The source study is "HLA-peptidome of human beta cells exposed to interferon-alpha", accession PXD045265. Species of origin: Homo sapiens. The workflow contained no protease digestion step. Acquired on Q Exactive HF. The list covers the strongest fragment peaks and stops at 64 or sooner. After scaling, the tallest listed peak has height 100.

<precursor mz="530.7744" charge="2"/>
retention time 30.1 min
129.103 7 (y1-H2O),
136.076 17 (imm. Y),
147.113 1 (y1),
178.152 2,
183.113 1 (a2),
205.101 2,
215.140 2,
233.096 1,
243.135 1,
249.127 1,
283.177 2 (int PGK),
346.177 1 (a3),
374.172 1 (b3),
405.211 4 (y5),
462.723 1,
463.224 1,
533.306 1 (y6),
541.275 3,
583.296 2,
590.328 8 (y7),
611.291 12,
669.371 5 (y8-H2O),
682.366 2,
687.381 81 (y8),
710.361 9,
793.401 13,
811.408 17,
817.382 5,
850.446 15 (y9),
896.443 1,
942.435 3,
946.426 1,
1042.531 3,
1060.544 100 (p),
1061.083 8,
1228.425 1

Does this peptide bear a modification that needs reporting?
Yes, the following: cyclisation to pyroglutamate on the N-terminus.

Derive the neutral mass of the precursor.
Subtract 1.00728 from the m/z and multiply the result by 2: 1059.534 Da.

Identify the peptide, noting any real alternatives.
[Gln->pyro-Glu]-QVYPGKGGGSK
Estimated confidence: secure, 99%

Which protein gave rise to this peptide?
LRP chaperone MESD (MESD, Q14696), residues 188 to 198.

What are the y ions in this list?
y1, y5, y6, y7, y8 and y9.